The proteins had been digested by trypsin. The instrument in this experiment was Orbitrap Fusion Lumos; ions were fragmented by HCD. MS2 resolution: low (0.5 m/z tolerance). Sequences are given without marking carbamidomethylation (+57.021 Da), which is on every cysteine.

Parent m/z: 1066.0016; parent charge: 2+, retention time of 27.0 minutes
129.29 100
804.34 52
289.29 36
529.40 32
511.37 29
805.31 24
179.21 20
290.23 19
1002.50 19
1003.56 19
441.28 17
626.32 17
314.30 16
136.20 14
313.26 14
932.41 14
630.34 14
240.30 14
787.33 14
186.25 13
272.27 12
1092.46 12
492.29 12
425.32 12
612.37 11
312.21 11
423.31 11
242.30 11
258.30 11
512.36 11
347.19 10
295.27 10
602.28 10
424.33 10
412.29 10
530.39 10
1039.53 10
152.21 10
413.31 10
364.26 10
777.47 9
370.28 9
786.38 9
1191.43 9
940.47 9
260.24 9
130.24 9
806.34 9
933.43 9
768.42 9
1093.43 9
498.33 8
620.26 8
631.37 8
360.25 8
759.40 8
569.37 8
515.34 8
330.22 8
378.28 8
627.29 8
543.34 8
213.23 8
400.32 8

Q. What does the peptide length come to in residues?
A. The peptide is 19 residues long.

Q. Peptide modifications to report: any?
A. No, none to report.

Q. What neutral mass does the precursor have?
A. That works out to 2129.989 Da: (m/z − 1.00728) × 2.

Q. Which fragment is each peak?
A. y(1)+ +C = 179.21; y(3)+ +GQ = 364.26; y(5)+ +GA = 492.29; y(6)+ +Q = 620.26; y(8)+ +PS = 804.34; y(9)+ +K = 932.41; y(10)+ +C = 1092.46; y(11)+ +V = 1191.43; b(3)+ +TGI = 272.27; b(4)+ +K = 400.32; b(5)+ +E = 529.40; b(6)+ +T = 630.34; b(7)+ +F = 777.47; b(8)+ +Y = 940.47; b(9)+ +V = 1039.53; y(2)-H2O+ = 289.29; y(3)-NH3+ = 347.19; y(8)-H2O+ = 786.38; y(8)-NH3+ = 787.33; b(5)-H2O+ = 511.37; b(6)-H2O+ = 612.37; b(7)-H2O+ = 759.40; y(6)-H2O+ or a(6)+ = 602.28; Y immonium = 136.20; b(5)+ isotope = 530.39; y(8)+ isotope = 805.31; y(9)+ isotope = 933.43; y(10)+ isotope = 1093.43

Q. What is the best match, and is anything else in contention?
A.
1. TGIKETFYVCKPSQGAGQC, 99%

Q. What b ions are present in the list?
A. b3, b4, b5, b6, b7, b8 and b9.

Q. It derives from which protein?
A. Galactokinase (galK, P0A6T4), residues 364 to 382.

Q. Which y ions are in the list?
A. y1, y3, y5, y6, y8, y9, y10 and y11.

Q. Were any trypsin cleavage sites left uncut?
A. Missed sites: 1, after K4.